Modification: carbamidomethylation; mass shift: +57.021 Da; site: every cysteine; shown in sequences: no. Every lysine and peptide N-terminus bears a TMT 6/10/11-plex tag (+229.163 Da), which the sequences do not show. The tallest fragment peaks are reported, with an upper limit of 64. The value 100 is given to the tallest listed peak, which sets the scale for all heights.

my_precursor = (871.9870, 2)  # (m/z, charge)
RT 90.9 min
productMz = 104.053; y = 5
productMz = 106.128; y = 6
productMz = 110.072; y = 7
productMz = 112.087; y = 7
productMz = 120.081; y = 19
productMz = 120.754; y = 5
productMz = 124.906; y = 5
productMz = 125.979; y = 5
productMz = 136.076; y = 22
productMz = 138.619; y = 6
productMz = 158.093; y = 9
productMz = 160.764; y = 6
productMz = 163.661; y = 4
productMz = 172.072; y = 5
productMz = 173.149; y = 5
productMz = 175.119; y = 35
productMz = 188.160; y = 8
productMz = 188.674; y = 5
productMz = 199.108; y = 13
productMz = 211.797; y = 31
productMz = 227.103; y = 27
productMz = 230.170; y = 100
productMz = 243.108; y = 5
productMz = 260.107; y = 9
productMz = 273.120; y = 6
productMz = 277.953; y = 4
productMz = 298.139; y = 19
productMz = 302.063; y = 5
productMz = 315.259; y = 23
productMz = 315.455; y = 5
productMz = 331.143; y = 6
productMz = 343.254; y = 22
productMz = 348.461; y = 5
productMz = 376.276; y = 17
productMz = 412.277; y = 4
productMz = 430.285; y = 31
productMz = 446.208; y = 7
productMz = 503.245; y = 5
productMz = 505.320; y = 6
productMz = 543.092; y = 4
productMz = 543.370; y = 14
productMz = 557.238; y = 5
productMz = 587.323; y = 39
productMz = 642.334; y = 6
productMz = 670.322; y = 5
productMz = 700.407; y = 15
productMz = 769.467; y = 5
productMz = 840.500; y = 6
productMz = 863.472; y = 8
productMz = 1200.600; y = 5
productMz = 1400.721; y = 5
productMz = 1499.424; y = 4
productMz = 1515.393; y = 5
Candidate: ISLPEAMQLLQDR (99%)
Intensity explained: 50%
Protein match: Pre-rRNA-processing protein TSR1 homolog (TSR1, Q2NL82)
Stretches of unproven order: P4-E5, M7-D12
Matched peaks:
- 104.053: Imm-M
- 112.087: Imm-R-NH3
- 158.093: y1-NH3
- 175.119: y1
- 230.170: cleaved tag
- 273.120: y2-NH3
- 298.139: internal-PEA
- 315.259: a1
- 331.143: internal-AMQ
- 343.254: b1
- 412.277: b2-H2O
- 430.285: b2
- 543.370: b3
- 557.238: internal-PEAMQ
- 670.322: internal-PEAMQL
- 769.467: b5
- 840.500: b6
- 863.472: precursor-NH3²⁺
- 1200.600: y10
- 1400.721: y12

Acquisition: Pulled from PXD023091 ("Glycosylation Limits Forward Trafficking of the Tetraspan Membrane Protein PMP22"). Sample organism: Homo sapiens. The sample: strain: HEK293; material: cell lysate; treatment: anti-myc co-immunoprecipitation (PMP22 bait); extract: anti-myc immunoprecipitate; method: TMT 6-plex, MudPIT LC-MS/MS. Protein cleavage by trypsin. The fragments were produced by HCD.